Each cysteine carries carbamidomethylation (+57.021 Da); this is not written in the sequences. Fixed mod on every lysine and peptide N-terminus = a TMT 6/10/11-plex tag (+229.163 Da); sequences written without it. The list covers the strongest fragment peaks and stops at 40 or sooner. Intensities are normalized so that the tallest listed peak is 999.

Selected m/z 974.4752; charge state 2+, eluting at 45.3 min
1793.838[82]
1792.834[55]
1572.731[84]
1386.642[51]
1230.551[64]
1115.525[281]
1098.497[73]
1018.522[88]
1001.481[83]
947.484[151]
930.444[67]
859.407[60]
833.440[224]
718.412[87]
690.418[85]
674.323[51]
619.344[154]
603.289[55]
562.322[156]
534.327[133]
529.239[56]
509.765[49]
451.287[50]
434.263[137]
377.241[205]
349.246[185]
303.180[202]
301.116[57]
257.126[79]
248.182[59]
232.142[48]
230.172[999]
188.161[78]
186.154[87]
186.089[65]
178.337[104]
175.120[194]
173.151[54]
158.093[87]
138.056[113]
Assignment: FGQGVDNAAGQAGNEAGR
How sure: confident
PTMs: only the fixed ones
Monoisotopic mass: 1946.9398 Da
Matched intensity: 84%
Cleavages seen: 14 of 17
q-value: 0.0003
Organism: Homo sapiens
Measured neutral mass: 1946.936 Da
Residues the ladder does not order: G10-Q11, G13-E15
Fragment matches:
175.120 y1
232.142 y2
303.180 y3
603.289 y6
674.323 y7
859.407 y9
930.444 y10
1001.481 y11
1115.525 y12
1230.551 y13
1386.642 y15
377.241 b1
434.263 b2
562.322 b3
619.344 b4
718.412 b5
833.440 b6
947.484 b7
1018.522 b8
158.093 y1-NH3
529.239 y5-NH3
1098.497 y12-NH3
349.246 a1
534.327 a3
690.418 a5
186.089 int(GQ)
257.126 int(NAA)
301.116 int(DNA)
230.172 whole tag

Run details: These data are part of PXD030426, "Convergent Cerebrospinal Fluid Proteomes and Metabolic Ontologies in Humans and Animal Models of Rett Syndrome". The study covers Homo sapiens and Rattus norvegicus. The proteins were cleaved with trypsin. Acquired on Orbitrap Fusion Lumos with HCD.